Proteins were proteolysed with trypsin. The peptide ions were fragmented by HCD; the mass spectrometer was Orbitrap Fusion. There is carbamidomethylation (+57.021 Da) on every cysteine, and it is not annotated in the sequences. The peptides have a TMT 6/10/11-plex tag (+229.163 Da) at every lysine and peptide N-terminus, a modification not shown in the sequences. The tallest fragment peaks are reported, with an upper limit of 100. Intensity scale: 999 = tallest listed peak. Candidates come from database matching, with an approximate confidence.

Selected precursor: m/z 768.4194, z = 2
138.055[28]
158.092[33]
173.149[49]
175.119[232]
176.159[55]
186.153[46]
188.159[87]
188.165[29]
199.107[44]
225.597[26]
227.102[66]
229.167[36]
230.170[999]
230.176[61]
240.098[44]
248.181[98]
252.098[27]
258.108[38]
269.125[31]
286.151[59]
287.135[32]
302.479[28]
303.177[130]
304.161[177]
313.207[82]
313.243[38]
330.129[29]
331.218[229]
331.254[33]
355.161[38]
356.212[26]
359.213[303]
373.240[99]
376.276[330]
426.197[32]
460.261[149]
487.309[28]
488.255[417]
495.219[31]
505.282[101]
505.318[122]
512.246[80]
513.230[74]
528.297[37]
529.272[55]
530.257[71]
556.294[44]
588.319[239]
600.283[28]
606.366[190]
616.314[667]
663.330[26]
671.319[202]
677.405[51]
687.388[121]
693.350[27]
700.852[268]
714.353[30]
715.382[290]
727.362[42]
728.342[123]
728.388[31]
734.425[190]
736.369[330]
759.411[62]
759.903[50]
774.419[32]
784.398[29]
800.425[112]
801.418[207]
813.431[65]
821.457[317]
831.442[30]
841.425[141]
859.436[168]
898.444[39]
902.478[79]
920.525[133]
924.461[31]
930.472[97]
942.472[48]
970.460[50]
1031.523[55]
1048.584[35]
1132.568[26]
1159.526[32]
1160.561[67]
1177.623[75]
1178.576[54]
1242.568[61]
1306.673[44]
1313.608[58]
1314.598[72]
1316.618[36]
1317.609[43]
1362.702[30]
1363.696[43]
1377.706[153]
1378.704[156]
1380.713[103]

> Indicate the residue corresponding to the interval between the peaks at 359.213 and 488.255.
Delta = 129.042; match: glutamate (E) (residue mass 129.043).

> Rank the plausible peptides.
EEQVSGATEK [confident]

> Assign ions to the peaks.
tag ion (230.170) | internal-EQ-H2O (240.098) | internal-EQ (258.108) | a1 (331.218) | b1 (359.213) | y1 (376.276) | a2 (460.261) | y2-H2O (487.309) | b2 (488.255) | y2 (505.318) | a3 (588.319) | y3 (606.366) | b3 (616.314) | y4 (677.405) | a4 (687.388) | b4 (715.382) | y5 (734.425) | parent-H2O²⁺ (759.411) | parent-NH3²⁺ (759.903) | b5-H2O (784.398) | y6 (821.457) | a6 (831.442) | b6-H2O (841.425) | b6 (859.436) | a7 (902.478) | y7 (920.525) | b7 (930.472) | b8 (1031.523) | y8 (1048.584) | a9 (1132.568) | b9 (1160.561) | y9 (1177.623)

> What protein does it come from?
Dystonin (Dst, A0A8I5ZQD4), residues 5366 to 5375; the same sequence is also encoded elsewhere (other genes: 1).

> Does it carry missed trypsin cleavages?
No, none.